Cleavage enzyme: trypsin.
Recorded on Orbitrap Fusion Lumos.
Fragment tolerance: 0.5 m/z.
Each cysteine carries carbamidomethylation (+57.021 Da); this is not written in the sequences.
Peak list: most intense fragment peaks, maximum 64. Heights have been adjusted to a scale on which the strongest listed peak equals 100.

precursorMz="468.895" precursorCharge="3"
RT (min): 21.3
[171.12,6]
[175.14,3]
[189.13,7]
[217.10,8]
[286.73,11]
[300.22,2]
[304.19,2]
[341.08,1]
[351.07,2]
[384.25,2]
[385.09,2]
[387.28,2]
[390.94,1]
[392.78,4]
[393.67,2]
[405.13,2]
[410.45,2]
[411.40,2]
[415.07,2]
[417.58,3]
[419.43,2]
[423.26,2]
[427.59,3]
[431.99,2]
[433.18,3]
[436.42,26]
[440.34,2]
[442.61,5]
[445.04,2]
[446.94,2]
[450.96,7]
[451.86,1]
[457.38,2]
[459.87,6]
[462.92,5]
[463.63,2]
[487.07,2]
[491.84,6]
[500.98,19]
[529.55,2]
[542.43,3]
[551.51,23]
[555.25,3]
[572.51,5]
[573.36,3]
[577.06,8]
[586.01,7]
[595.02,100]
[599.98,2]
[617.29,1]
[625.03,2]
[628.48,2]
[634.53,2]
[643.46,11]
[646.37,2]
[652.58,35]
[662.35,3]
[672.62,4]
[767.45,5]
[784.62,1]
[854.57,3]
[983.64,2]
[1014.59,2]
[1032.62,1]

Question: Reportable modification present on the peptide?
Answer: Nope.

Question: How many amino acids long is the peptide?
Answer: Its length is 12 residues.

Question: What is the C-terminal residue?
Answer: Arginine, i.e. R.

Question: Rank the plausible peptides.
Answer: TDSTESPDLQRR (prob. 0.99)

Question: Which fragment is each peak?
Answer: y1 (175.14), a2 (189.13), b2 (217.10), y4^2 (286.73), y6^2 (392.78), y7^2 (436.42), y8^2 (500.98), y9^2 (551.51), y4 (572.51), y4 M+1 (573.36), y10^2 (595.02), y11-H2O^2 (643.46), y11^2 (652.58), y6-NH3 (767.45)

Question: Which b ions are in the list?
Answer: b2.

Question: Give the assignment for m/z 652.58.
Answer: m/z 652.58 represents y11^2, namely the last 11 residues (DSTESPDLQRR), charge 2+.

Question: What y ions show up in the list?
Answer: y1, y4, y6, y7, y8, y9, y10 and y11.